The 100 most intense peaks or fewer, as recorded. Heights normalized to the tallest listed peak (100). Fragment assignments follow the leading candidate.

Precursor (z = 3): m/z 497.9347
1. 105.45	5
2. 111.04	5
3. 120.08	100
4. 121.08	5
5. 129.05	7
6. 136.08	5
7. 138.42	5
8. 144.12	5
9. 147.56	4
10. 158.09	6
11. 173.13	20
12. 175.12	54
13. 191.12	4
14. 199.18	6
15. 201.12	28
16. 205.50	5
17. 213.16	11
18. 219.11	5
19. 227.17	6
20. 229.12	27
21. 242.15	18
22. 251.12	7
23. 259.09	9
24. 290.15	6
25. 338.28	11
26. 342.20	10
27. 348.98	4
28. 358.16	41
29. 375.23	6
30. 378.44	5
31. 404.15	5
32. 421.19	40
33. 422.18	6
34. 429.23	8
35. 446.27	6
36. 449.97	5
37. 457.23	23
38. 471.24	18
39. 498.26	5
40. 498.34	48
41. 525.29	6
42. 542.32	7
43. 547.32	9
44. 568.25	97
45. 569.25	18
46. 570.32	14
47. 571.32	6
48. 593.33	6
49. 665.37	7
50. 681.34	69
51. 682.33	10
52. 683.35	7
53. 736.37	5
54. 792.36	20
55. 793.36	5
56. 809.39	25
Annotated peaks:
120.08 Imm-F
568.25 y4
681.34 y5
175.12 y1
358.16 b3
421.19 y3
201.12 a2
229.12 b2
809.39 y6
457.23 b4
792.36 y6-NH3
471.24 int(Q(deam)EVL)
242.15 int(LQ)
569.25 y4 iso1
213.16 int(VL)
682.33 y5 iso1
342.20 int(EVL)
259.09 int(Q(deam)E)
429.23 a4
683.35 y5 iso2
290.15 y2
227.17 int(LL)
158.09 y1-NH3
199.18 int(LL-CO)
422.18 y3 iso1
793.36 y6-NH3 iso1
121.08 Imm-F iso1
Possible peptides:
1. VQ(deam)EVLLQLFMDR (confidence 0.99)
Calculated monoisotopic mass: 1490.7803 Da
Precursor mass error: +1.3 ppm
Explained intensity: 74%
Bond coverage: 9 of 11
Observed mass: 1490.782 Da

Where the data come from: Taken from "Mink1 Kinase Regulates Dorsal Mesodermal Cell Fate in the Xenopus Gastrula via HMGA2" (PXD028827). Organism(s): Xenopus tropicalis. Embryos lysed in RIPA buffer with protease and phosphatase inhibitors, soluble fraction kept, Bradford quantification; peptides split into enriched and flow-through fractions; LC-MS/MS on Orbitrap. The experiment used LTQ Orbitrap Elite as its mass spectrometer.